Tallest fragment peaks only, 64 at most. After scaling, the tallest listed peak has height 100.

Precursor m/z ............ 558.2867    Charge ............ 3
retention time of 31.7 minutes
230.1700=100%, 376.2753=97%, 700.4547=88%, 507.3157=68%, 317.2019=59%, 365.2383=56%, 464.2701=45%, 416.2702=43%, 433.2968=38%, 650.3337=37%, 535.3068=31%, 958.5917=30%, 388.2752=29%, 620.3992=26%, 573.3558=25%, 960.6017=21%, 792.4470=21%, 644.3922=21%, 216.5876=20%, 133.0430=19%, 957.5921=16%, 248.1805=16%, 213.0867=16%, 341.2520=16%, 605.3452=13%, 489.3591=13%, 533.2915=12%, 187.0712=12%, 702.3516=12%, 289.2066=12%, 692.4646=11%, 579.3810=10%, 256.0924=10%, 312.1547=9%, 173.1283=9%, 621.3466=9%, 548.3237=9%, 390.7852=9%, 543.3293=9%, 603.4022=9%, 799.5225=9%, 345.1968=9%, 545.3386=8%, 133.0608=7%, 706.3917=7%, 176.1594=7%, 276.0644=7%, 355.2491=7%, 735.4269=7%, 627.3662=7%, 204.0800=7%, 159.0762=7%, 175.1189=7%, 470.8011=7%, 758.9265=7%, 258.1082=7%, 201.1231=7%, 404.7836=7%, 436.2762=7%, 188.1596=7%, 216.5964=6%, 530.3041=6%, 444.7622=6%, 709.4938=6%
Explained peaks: 230.1700 tag ion, 376.2753 y1, 507.3157 y2, 365.2383 a1, 464.2701 b2, 650.3337 b4, 535.3068 b3, 620.3992 y3, 792.4470 y5, 133.0430 immonium C(cam), 735.4269 y4, 258.1082 AAD internal, 436.2762 a2
Call: (tmt)-YAADC(cam)AGDLMK(tmt)
Match confidence: 99%
Elemental formula: C66[13C]8H119N15[15N]2O22S2; Calculated monoisotopic mass: 1671.8366 Da; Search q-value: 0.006; Protein: Hemocyanin type 1 (A0A7R6RYX0); Residues: 3151-3161; Neutral mass: 1671.838 Da; Order taken from the database: Y1-A2, C5-A6

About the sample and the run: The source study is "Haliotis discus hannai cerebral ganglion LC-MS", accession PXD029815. Taxonomy: Haliotis discus hannai. enzyme=trypsin. Which instrument and fragmentation? LTQ FT and HCD.